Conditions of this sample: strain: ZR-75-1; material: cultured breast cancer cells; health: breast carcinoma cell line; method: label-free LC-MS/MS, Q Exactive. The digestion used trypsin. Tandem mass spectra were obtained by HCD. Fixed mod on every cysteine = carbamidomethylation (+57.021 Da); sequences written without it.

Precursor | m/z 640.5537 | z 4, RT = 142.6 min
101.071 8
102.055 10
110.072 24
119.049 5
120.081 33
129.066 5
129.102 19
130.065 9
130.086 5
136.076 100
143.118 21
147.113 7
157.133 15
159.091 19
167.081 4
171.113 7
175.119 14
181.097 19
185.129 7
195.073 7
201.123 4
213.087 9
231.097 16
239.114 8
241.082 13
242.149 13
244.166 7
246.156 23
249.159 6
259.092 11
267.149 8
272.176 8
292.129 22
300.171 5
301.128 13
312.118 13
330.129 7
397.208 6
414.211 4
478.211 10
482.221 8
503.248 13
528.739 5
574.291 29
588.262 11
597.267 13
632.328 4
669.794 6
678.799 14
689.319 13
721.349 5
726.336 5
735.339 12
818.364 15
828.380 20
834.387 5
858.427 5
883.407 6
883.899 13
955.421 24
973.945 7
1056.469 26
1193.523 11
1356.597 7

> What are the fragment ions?
y_1 +R (175.119); y_2 +A (246.156); y_5 +AQE (574.291); y_6 +D (689.319); y_7 +E (818.364); y_8 +H (955.421); y_8(2+) (478.211); y_9 +T (1056.469); y_9(2+) (528.739); y_10 +H (1193.523); y_10(2+) (597.267); y_11 +Y (1356.597); y_11(2+) (678.799); y_12(2+) +I (735.339); y_13(2+) +W (828.380); y_15(2+) +YQ (973.945); b_2 +EE (259.092); b_3 +A (330.129); y_10-18(2+) (588.262); y_11-18(2+) (669.794); y_12-18(2+) (726.336); y_14-18(2+) (883.407); y_14-17(2+) (883.899); b_2-18 (241.082); b_3-18 (312.118); b_5-18 (482.221); a_1 (102.055); a_2 (231.097); internal LG-28 (143.118); internal AL-28 (157.133); internal LG (171.113); internal AL (185.129); internal HT (239.114); internal ALG (242.149); internal WI-28 (272.176); internal YQ (292.129); internal WI (300.171); internal YH (301.128); internal IYH (414.211); imm. Q (101.071); imm. H (110.072); imm. Y (136.076); imm. W (159.091)

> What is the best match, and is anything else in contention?
EEALGLYQWIYHTHEDAQEAR (confidence 99%)

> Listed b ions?
b2 and b3.

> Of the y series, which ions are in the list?
y1, y2, y5, y6, y7, y8, y9, y10, y11, y12, y13 and y15.

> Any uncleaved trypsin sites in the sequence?
Missed sites: 0.

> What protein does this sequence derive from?
Phosphatidylinositol 3,4,5-trisphosphate-dependent Rac exchanger 1 protein (PREX1, Q8TCU6), residues 779 to 799.